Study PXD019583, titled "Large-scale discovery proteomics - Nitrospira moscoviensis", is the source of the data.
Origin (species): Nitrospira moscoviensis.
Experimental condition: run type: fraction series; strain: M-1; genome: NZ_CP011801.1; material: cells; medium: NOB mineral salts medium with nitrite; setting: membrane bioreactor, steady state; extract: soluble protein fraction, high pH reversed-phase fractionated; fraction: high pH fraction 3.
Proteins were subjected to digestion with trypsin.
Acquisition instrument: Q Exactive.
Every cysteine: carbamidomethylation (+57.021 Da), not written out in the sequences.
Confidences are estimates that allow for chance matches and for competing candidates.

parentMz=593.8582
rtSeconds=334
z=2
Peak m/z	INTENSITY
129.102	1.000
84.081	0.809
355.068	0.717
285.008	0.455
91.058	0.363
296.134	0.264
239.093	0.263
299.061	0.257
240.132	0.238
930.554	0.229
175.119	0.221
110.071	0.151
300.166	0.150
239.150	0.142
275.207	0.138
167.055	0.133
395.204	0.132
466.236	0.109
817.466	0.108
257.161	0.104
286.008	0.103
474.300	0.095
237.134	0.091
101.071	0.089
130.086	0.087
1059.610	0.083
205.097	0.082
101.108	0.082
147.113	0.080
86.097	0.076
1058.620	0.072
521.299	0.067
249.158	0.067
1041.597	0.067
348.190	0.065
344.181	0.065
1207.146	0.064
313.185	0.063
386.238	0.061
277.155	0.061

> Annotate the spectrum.
m/z 84.081: imm. K-NH3
m/z 86.097: imm. L/I
m/z 101.071: imm. Q
m/z 101.108: a1
m/z 129.102: y1-H2O
m/z 130.086: y1-NH3
m/z 147.113: y1
m/z 239.150: b2-H2O
m/z 240.132: b2-NH3
m/z 257.161: b2
m/z 275.207: y2
m/z 313.185: IAQ internal
m/z 344.181: LTE internal
m/z 386.238: y3-NH3
m/z 474.300: y4
m/z 521.299: y9-NH3++
m/z 930.554: y8
m/z 1041.597: y9-NH3
m/z 1058.620: y9

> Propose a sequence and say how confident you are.
KQLTEIAQKK
Confidence: 99%

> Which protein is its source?
Large ribosomal subunit protein uL11 (rplK, A0A0K2G9T3), residues 103 to 112.